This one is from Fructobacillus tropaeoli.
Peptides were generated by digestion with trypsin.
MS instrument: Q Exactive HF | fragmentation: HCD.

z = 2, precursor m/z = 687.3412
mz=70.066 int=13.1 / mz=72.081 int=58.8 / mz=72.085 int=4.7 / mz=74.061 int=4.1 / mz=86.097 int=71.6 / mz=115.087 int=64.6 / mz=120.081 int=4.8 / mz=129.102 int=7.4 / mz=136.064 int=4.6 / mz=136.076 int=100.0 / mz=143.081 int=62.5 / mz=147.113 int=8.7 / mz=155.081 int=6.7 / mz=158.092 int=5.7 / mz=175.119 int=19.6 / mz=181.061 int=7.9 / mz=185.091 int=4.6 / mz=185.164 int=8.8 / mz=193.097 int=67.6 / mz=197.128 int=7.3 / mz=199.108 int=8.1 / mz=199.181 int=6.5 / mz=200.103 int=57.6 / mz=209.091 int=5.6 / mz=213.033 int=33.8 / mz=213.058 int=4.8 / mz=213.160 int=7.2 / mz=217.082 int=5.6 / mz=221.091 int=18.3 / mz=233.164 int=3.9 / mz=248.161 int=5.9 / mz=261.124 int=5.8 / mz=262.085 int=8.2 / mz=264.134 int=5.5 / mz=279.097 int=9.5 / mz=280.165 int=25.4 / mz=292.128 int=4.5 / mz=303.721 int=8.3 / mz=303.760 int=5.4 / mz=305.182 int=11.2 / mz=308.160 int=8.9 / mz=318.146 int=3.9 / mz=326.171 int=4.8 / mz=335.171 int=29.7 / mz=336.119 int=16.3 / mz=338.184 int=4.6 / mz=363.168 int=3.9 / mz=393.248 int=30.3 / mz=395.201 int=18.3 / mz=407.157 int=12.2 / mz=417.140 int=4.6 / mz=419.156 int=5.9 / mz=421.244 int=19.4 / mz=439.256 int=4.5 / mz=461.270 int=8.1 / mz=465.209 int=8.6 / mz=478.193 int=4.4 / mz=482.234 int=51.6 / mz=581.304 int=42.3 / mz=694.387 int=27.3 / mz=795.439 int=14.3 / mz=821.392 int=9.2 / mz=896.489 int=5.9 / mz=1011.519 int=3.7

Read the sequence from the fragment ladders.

In neutral form, the 2+ precursor at m/z 687.3412 has a mass of 1372.668 Da.

Starting from water plus a proton (19.018), the y series reads from the C-terminus:
y1 175.119: +156.101 = R
y2 338.184: +163.065 = Y
y3 395.201: +57.017 = G
y4 482.234: +87.033 = S
y5 581.304: +99.070 = V
y6 694.387: +113.083 = L/I
y7 795.439: +101.052 = T
y8 896.489: +101.050 = T
y9 1011.519: +115.030 = D
Interval from the last y ion to the full peptide (MH+): 362.16 = an unread stretch

Beginning at a proton (1.007), read the b ions from the N-terminus:
b2 143.081: +142.074 = tentatively A + A
b3 200.103: +57.022 = G
b4 363.168: +163.065 = Y
b5 478.193: +115.025 = D

The steps fix {142.074}GYDTTLVSGYR, where a mass stands for residues that they leave open. Any L could be I.

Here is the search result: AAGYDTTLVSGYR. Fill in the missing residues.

- AA: calculated 142.074, observed 142.074
Calculated mass 1372.662 Da; observed 1372.668 Da.

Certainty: 99%
Fragment assignments:
72.081	imm V
74.061	imm T
86.097	imm L/I
115.087	a2
136.076	imm Y
143.081	b2
158.092	y1-NH3
175.119	y1
185.164	internal-LV-CO
193.097	internal-GY-CO
200.103	b3
213.160	internal-LV
217.082	internal-DT
221.091	internal-GY
279.097	internal-YD
292.128	internal-AGY
335.171	a4
336.119	internal-GYD
338.184	y2
363.168	b4
395.201	y3
407.157	internal-AGYD
465.209	y4-NH3
478.193	b5
482.234	y4
581.304	y5
694.387	y6
795.439	y7
896.489	y8
1011.519	y9